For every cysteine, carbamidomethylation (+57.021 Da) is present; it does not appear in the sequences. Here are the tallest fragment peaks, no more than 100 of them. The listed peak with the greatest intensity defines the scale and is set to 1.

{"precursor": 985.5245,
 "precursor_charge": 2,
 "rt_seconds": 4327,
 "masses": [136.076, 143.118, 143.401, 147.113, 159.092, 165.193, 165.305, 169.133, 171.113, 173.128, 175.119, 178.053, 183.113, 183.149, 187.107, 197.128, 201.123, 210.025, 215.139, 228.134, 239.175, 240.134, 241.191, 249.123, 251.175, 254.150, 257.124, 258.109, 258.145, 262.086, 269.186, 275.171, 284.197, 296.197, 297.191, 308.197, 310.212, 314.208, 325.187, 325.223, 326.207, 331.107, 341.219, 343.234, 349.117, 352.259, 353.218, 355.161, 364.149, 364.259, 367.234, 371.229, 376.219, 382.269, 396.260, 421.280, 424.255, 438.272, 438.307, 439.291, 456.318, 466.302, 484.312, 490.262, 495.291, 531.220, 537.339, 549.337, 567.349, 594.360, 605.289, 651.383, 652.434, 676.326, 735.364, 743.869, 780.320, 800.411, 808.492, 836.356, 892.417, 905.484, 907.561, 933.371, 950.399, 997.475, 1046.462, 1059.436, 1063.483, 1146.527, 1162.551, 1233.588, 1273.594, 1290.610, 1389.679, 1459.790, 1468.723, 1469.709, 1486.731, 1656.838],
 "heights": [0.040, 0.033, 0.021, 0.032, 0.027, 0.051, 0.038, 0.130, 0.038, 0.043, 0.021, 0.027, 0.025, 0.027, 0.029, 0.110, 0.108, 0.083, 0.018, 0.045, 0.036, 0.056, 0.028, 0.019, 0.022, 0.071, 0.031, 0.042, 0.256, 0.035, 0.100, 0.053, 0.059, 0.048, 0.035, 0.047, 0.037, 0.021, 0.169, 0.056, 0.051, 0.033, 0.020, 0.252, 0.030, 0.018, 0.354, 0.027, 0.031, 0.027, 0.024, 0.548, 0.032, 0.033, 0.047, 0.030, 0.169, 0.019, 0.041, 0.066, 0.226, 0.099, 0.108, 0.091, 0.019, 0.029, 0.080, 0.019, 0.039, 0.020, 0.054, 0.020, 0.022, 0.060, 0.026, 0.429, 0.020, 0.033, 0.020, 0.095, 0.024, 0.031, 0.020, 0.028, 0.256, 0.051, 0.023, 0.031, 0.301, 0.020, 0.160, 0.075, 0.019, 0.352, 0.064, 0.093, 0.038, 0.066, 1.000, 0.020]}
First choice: not identified

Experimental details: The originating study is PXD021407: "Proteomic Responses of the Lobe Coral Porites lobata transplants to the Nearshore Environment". Species: Porites lobata. Sample conditions: material: coral fragment; extract: host S9 post-mitochondrial protein fraction, tryptic digest. Protein digestion was performed with trypsin. Instrument = Q Exactive; fragmentation = HCD.